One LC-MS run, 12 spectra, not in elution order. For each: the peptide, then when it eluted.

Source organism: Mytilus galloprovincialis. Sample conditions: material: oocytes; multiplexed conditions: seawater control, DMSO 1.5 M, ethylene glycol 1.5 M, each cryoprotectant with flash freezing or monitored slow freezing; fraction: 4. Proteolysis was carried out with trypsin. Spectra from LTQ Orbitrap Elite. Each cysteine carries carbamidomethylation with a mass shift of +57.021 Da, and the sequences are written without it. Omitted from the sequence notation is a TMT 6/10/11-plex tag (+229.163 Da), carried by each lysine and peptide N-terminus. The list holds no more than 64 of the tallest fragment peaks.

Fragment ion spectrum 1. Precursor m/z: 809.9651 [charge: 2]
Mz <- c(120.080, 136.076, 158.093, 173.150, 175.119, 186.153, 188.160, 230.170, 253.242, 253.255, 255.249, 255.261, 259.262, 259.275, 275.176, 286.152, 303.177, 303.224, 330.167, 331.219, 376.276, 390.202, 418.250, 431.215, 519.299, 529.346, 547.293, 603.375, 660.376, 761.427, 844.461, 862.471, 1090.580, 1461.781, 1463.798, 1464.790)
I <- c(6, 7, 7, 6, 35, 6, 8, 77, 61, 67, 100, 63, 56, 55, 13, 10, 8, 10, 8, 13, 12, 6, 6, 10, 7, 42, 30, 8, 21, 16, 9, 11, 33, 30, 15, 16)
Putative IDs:
- TSELTTLDILQR 0.99
Fragment assignments: 230.17 intact tag, 529.35 y4, 175.12 y1, 1090.58 b8, 547.29 b3, 660.38 b4, 761.43 b5, 331.22 b1, 862.47 b6, 431.22 internal SELT, 303.22 a1, 286.15 y2-NH3, 844.46 b6-H2O, 303.18 y2, 330.17 internal SEL, 519.30 a3, 158.09 y1-NH3, 418.25 b2
tR = 138.3 min

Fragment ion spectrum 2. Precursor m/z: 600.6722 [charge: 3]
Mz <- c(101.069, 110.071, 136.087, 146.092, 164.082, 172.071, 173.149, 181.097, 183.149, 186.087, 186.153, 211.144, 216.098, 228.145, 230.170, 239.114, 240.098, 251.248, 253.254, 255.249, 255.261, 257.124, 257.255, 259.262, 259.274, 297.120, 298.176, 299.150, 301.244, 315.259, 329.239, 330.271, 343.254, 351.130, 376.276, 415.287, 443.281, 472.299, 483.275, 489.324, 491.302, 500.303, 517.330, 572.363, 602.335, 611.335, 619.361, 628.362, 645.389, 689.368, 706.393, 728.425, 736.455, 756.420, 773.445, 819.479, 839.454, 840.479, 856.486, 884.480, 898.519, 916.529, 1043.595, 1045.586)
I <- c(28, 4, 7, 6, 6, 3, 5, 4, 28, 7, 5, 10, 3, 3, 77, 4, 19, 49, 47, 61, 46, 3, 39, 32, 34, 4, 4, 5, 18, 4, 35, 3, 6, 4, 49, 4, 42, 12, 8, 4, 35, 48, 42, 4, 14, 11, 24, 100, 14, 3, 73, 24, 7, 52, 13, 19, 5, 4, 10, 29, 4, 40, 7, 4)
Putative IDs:
- VNGQQQPLSQDK 0.99
Fragment assignments: 628.36 b4, 230.17 intact tag, 706.39 y4, 756.42 b5, 376.28 y1, 500.30 b3, 443.28 b2, 916.53 y6, 329.24 b1, 491.30 y2, 884.48 b6, 183.15 internal PL-CO, 101.07 immonium Q, 728.43 a5, 619.36 y3, 819.48 y5, 301.24 a1, 602.34 y3-NH3, 611.34 b4-NH3, 211.14 internal PL, 856.49 a6, 483.28 b3-NH3, 186.09 internal GQ, 898.52 y6-H2O, 298.18 internal PLS, 415.29 a2, 172.07 internal NG, 257.12 internal QQ, 216.10 internal SQ, 689.37 y4-NH3
tR = 74.2 min

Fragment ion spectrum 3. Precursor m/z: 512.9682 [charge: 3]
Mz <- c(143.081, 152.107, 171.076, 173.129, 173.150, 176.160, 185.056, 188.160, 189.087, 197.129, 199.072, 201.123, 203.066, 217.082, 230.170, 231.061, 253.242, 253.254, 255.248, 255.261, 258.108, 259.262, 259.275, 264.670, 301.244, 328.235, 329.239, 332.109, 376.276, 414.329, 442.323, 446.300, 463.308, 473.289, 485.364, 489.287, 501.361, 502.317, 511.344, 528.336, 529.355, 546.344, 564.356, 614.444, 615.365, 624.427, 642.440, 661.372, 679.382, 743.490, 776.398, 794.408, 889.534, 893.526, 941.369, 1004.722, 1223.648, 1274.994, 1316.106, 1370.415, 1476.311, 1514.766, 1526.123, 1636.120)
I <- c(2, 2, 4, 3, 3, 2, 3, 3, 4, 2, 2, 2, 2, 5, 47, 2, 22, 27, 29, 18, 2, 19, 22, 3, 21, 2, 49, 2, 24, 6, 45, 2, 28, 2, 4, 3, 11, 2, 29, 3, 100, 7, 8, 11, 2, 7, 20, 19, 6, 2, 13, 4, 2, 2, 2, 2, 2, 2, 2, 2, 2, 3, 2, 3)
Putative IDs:
- VISLTDDTSK 0.99
Fragment assignments: 529.36 b3, 329.24 b1, 230.17 intact tag, 442.32 b2, 511.34 b3-H2O, 463.31 y2, 376.28 y1, 301.24 a1, 642.44 b4, 661.37 y4-H2O, 776.40 y5-H2O, 614.44 a4, 501.36 a3, 564.36 y3, 546.34 y3-H2O, 624.43 b4-H2O, 679.38 y4, 414.33 a2, 217.08 internal TD, 794.41 y5, 189.09 internal TS, 171.08 internal TS-H2O, 173.13 internal IS-CO, 743.49 b5, 231.06 internal DD, 203.07 internal DD-CO, 199.07 internal TD-H2O, 332.11 internal TDD, 201.12 internal IS
tR = 110.6 min

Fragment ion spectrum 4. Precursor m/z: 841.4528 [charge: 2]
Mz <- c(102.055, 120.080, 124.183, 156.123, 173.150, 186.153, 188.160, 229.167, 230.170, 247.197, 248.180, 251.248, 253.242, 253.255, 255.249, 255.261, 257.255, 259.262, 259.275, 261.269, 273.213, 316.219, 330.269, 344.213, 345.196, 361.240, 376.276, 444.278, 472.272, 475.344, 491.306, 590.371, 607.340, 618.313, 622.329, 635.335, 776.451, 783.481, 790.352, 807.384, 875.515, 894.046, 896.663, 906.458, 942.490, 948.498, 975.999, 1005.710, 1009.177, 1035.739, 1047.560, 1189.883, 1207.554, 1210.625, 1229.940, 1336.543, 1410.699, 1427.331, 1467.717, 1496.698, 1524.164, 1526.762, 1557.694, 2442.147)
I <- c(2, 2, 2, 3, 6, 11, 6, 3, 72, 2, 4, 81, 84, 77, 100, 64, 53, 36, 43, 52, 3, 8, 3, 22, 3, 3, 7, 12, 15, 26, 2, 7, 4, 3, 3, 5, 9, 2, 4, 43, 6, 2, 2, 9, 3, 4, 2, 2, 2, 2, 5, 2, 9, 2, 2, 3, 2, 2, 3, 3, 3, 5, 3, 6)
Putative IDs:
- NQYGDVWDKV 0.99
Fragment assignments: 230.17 intact tag, 807.38 b5, 475.34 y2, 344.21 b1, 472.27 b2, 444.28 a2, 1207.55 b8, 776.45 y4, 906.46 b6, 316.22 a1, 590.37 y3, 875.52 y5, 635.34 b3, 1047.56 y7, 790.35 b5-NH3, 607.34 a3, 618.31 b3-NH3, 1210.63 y8
tR = 126.4 min

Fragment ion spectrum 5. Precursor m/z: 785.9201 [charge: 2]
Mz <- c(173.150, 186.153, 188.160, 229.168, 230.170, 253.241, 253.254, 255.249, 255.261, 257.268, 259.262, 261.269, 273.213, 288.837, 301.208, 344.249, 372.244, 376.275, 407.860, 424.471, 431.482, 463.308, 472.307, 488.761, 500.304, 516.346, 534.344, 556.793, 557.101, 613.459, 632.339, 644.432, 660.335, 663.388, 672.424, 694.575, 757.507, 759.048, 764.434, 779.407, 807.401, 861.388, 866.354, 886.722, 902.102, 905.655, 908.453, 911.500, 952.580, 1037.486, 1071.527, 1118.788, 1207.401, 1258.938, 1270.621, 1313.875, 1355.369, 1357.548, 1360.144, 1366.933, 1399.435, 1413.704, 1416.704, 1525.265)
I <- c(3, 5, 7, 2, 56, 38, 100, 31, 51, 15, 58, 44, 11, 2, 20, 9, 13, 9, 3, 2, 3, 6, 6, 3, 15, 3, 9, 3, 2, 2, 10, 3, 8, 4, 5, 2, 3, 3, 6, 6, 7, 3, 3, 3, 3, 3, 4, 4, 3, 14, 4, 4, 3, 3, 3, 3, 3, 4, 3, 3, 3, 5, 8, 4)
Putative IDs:
- AAQCFTEASK 0.99
Fragment assignments: 230.17 intact tag, 301.21 b1, 500.30 b3, 1037.49 b7, 372.24 b2, 273.21 a1, 632.34 a4, 534.34 y3, 344.25 a2, 376.28 y1, 660.34 b4, 807.40 b5, 779.41 a5, 463.31 y2, 472.31 a3, 764.43 y5, 908.45 b6, 1071.53 y7, 911.50 y6, 663.39 y4, 1270.62 y9
tR = 81.4 min

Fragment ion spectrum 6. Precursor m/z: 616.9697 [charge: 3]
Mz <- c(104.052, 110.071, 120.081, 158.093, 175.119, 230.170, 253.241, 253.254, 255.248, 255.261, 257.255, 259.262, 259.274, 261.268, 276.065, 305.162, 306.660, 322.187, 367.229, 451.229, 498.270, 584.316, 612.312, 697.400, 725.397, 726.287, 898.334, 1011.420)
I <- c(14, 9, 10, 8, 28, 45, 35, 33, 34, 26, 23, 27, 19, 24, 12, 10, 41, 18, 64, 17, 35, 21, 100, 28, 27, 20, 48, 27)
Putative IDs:
- HMNLILGDCDEFR 0.99
Fragment assignments: 612.31 b3, 367.23 b1, 898.33 y7, 230.17 intact tag, 306.66 b3++, 498.27 b2, 697.40 a4, 175.12 y1, 1011.42 y8, 725.40 b4, 584.32 a3, 726.29 y5, 322.19 y2, 451.23 y3, 104.05 immonium M, 276.07 internal DC, 120.08 immonium F, 305.16 y2-NH3, 110.07 immonium H, 158.09 y1-NH3
tR = 118.0 min

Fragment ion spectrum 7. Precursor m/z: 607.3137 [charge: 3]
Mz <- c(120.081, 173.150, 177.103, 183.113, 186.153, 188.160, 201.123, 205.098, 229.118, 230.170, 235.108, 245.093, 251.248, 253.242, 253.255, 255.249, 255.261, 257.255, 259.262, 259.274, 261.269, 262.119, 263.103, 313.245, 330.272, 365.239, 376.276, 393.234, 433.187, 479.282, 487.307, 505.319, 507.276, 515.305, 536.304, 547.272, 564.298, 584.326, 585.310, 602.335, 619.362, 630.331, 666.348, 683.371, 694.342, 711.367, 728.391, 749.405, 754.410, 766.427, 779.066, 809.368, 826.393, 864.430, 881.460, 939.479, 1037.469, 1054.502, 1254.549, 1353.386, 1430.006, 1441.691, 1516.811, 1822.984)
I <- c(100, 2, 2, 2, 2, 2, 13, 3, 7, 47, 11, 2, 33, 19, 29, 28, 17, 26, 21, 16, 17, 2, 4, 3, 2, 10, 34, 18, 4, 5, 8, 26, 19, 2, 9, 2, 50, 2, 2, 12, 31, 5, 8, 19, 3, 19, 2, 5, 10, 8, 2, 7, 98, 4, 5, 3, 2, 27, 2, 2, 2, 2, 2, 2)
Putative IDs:
- YNGFDLDFNEK 0.99
Fragment assignments: 120.08 immonium F, 826.39 b5, 564.30 b3, 230.17 intact tag, 376.28 y1, 619.36 y3, 1054.50 b7, 505.32 y2, 507.28 b2, 683.37 a4, 711.37 b4, 393.23 b1, 201.12 internal DL-CO, 602.34 y3-NH3, 235.11 internal FD-CO, 365.24 a1, 536.30 a3, 766.43 y4, 487.31 y2-H2O, 809.37 b5-NH3, 229.12 internal DL, 881.46 y5, 749.41 y4-NH3, 479.28 a2, 263.10 internal FD, 864.43 y5-NH3, 205.10 internal GF, 694.34 b4-NH3, 939.48 b6, 547.27 b3-NH3, 262.12 internal FN, 177.10 internal GF-CO, 1037.47 b7-NH3
tR = 142.7 min

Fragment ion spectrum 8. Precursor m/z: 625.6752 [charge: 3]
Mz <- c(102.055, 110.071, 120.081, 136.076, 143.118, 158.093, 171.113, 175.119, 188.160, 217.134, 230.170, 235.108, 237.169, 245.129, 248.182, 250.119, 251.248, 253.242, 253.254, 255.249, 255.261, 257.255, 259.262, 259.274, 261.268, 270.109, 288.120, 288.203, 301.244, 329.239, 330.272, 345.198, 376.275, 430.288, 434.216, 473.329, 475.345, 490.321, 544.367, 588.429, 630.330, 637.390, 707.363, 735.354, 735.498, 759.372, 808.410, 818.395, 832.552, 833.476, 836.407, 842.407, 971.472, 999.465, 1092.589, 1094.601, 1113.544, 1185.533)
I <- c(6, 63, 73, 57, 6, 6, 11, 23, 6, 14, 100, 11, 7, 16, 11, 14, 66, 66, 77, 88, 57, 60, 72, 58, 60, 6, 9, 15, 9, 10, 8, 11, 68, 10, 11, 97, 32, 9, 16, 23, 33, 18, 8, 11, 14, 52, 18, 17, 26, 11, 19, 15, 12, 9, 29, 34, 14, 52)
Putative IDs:
- DIGDEM(+15.99)HPFIVK 0.99
Fragment assignments: 230.17 intact tag, 120.08 immonium F, 376.28 y1, 110.07 immonium H, 759.37 b5, 630.33 b4, 475.35 y2, 832.55 y5, 588.43 y3, 842.41 b6-CH4SO, 735.50 y4, 345.20 b1, 430.29 a2, 102.06 immonium E
tR = 109.0 min

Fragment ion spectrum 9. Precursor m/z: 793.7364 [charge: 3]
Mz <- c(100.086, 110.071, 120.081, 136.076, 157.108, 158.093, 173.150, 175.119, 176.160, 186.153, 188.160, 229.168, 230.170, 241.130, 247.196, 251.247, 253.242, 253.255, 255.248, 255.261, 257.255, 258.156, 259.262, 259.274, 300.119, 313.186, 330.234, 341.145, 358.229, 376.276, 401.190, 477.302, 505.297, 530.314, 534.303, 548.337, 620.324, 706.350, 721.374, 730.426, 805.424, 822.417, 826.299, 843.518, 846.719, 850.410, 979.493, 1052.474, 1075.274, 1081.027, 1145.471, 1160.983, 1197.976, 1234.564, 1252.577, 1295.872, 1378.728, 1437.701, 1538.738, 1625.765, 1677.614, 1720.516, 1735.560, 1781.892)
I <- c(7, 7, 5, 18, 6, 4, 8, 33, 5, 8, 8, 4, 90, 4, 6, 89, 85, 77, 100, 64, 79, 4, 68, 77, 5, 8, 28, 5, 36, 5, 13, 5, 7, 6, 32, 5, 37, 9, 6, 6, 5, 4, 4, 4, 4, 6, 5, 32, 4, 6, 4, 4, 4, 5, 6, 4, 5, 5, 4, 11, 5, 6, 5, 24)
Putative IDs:
- QFDTESDSLKGDLYM(+15.99)R 0.99
Fragment assignments: 230.17 intact tag, 620.32 b3, 358.23 b1, 175.12 y1, 534.30 y4-CH4SO, 1052.47 b7, 330.23 a1, 1781.89 b12, 136.08 immonium Y, 706.35 y6-CH4SO, 505.30 b2, 721.37 b4, 1252.58 b9, 850.41 b5, 157.11 y1-H2O, 530.31 internal KGD, 477.30 a2, 805.42 b10++, 120.08 immonium F, 1234.56 b9-H2O, 258.16 y2-CH4SO, 158.09 y1-NH3, 822.42 a5
tR = 121.9 min

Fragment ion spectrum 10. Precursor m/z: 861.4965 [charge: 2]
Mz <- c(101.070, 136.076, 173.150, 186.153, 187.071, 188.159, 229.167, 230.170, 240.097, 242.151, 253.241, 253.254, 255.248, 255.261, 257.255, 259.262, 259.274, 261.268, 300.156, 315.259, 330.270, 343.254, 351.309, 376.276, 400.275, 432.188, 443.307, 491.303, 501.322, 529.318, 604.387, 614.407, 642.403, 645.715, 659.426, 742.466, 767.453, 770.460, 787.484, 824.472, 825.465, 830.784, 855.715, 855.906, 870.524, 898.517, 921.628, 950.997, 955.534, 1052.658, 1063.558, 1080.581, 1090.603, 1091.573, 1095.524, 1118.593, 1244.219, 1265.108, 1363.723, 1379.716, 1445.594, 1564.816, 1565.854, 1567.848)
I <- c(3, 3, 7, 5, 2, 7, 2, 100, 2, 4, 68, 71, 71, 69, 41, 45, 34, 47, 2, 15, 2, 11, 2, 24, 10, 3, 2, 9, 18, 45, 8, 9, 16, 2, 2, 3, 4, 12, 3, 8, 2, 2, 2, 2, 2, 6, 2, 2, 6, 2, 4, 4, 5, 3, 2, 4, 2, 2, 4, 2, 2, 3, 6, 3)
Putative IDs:
- IGEIQQGYLDK 0.99
Fragment assignments: 230.17 intact tag, 529.32 b3, 376.28 y1, 501.32 a3, 642.40 b4, 315.26 a1, 770.46 b5, 343.25 b1, 400.28 b2, 491.30 y2, 614.41 a4, 604.39 y3, 824.47 y5, 898.52 b6, 955.53 b7, 1063.56 y7-NH3, 767.45 y4, 1080.58 y7, 742.47 a5, 136.08 immonium Y, 101.07 immonium Q, 870.52 a6, 300.16 internal GEI
tR = 121.3 min

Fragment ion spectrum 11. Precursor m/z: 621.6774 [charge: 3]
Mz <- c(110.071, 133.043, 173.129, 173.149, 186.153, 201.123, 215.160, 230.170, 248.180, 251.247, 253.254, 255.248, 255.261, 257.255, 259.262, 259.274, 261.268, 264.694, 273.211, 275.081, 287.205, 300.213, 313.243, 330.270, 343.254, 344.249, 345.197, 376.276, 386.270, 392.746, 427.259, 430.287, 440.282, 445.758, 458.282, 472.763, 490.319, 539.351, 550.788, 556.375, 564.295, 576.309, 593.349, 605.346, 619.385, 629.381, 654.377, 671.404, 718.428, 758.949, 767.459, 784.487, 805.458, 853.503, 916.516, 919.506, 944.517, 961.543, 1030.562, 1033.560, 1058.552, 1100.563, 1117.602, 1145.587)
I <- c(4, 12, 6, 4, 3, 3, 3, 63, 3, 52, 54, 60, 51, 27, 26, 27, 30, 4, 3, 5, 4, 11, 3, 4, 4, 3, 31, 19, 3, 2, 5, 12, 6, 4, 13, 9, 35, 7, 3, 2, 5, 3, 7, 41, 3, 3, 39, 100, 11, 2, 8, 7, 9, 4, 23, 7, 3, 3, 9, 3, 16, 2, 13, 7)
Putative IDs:
- RAVDICNSLDNK 0.99
Fragment assignments: 671.40 b4, 230.17 intact tag, 605.35 y3, 654.38 b4-NH3, 490.32 y2, 916.52 a6, 376.28 y1, 1058.55 b7, 1117.60 a8, 133.04 immonium C(cam), 718.43 y4, 805.46 y5, 472.76 b6++, 1030.56 a7, 767.46 b5-NH3, 1145.59 b8, 919.51 y6, 539.35 b3-NH3, 784.49 b5, 440.28 b2-NH3, 564.30 b8-H2O++, 386.27 b1, 944.52 b6, 556.38 b3, 392.75 b5++
tR = 87.4 min

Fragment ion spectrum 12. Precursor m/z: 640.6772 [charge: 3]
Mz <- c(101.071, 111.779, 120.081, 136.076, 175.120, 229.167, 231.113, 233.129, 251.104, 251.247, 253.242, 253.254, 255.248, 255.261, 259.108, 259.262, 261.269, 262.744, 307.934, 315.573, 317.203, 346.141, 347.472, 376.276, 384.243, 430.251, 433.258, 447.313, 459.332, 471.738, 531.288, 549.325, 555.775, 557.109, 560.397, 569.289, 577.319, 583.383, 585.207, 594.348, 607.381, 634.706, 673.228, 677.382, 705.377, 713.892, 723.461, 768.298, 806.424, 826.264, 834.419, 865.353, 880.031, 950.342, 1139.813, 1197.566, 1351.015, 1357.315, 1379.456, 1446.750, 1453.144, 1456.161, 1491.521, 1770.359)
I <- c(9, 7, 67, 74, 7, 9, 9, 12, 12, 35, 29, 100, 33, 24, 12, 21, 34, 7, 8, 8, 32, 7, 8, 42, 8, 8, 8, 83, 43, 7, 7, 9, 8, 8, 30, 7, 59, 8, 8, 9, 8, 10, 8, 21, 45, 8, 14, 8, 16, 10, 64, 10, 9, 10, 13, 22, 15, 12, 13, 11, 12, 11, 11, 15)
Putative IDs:
- SPYQEFTDYLAK 0.99
Fragment assignments: 447.31 y2, 136.08 immonium Y, 120.08 immonium F, 834.42 b5, 577.32 b3, 705.38 b4, 376.28 y1, 317.20 b1, 560.40 y3, 1197.57 b8, 677.38 a4, 806.42 a5, 723.46 y4, 101.07 immonium Q, 549.33 a3
tR = 152.1 min